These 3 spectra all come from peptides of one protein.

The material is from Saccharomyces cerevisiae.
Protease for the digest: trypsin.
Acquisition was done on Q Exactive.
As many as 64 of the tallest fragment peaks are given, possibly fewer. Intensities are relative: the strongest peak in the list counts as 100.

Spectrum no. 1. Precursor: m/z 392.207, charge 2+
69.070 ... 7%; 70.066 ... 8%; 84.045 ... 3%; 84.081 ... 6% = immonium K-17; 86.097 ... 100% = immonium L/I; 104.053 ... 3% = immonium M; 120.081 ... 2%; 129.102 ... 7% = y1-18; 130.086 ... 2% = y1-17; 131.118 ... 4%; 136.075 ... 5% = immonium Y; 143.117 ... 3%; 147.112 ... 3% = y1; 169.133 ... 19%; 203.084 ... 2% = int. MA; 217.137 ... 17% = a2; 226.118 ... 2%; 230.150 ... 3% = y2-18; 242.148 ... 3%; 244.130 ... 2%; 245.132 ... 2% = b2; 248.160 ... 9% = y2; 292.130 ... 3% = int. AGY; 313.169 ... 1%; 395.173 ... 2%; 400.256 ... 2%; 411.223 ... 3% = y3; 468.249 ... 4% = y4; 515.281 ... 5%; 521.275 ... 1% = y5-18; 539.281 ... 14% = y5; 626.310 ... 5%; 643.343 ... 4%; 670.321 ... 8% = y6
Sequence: IMAGYTK (0.99)

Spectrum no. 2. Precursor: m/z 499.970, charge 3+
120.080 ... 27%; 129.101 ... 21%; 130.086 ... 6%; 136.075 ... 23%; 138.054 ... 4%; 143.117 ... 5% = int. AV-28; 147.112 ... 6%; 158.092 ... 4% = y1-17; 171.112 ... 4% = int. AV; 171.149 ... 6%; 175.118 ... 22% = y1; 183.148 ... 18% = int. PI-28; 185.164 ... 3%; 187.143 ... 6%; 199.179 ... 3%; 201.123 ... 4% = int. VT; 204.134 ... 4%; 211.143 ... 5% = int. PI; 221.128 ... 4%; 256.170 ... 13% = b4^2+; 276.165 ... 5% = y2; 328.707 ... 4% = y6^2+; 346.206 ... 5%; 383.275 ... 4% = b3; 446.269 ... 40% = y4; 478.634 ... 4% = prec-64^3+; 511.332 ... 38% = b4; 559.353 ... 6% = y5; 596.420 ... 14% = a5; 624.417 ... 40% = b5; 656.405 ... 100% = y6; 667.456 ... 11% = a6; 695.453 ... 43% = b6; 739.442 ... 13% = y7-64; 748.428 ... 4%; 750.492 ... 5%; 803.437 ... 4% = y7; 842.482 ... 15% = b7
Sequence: RLLQLAM[Oxidation]PIAVTR (0.99)

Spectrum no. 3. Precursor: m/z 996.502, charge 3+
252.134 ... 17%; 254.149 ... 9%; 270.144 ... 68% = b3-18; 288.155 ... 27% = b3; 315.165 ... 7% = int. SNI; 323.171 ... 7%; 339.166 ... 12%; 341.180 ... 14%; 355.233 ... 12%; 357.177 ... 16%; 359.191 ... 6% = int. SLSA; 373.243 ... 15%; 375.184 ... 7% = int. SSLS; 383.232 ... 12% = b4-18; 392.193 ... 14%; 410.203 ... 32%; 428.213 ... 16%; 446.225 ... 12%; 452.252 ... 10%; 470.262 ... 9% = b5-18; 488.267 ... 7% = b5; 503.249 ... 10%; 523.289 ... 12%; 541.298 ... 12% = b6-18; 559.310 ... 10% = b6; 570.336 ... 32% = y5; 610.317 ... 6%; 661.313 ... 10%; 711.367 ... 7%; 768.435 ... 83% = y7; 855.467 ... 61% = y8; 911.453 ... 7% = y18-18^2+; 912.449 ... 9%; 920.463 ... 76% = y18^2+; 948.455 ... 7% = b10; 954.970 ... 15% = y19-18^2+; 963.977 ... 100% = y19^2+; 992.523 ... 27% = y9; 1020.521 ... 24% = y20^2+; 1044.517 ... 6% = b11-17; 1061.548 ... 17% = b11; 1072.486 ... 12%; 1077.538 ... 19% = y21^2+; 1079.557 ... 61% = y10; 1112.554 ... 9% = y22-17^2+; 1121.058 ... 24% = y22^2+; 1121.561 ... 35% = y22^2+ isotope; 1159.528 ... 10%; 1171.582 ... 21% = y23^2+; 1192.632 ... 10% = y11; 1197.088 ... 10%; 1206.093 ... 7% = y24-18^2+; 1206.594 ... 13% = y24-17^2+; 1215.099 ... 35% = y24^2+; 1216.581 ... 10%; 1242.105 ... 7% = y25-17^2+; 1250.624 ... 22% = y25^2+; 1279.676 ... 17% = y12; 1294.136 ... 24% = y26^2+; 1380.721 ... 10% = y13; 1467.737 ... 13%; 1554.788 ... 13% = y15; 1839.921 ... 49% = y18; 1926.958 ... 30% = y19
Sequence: LSSLSASTSNISPSTSSTSISHSPTPANLR (0.99)

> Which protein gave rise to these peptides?
Protein LDB19 (LDB19, Q12502).

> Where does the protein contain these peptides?
LSSLSASTSNISPSTSSTSISHSPTPANLR (102-131), IMAGYTK (132-138), RLLQLAMPIAVTR (256-268).

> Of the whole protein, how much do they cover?
6% of the protein: 50 of 818 residues.